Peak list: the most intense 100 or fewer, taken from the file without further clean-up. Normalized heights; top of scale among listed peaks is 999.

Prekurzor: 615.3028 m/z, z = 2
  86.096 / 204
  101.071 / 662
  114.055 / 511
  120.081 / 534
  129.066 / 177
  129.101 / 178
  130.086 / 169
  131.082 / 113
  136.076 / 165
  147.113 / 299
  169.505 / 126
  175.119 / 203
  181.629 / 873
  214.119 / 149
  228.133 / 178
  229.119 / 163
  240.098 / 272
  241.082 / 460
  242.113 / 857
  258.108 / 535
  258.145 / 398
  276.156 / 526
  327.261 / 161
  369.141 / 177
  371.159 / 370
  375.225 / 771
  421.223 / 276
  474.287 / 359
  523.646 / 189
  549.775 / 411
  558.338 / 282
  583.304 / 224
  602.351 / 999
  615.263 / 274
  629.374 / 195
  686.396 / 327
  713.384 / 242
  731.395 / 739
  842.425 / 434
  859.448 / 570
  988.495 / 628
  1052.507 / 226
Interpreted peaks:
- 147.113: y1
- 276.156: y2
- 375.225: y3
- 474.287: y4
- 602.351: y6
- 731.395: y7
- 859.448: y8
- 988.495: y9
- 114.055: b1
- 242.113: b2
- 371.159: b3
- 129.101: y1-18
- 130.086: y1-17
- 258.145: y2-18
- 713.384: y7-18
- 842.425: y8-17
- 421.223: y8-18^2+
- 549.775: y10-18^2+
- 214.119: a2
- 129.066: internal-GA
- 228.133: internal-GAV
- 229.119: internal-VE
- 240.098: internal-QE-18
- 258.108: internal-QE
- 101.071: immonium Q
Assignment: [Acetyl]-AQEQEGAVVEK
Confidence in the match: 99%
Could also be: nothing close
Modified residues: acetylation on the N-terminus
Precursor mass error: -2.0 ppm
Explained intensity: 70%
Backbone bonds with an ion: 9 of 10
Precursor neutral mass: 1228.591 Da

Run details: The sample originates from Arabidopsis thaliana. Sample conditions: genotype: DCS1 overexpression (YFP tag); treatment: immunoprecipitation bait DCS1 (YFP tag). Peptides were produced with trypsin as the protease. Spectra were recorded on Orbitrap Fusion using HCD fragmentation.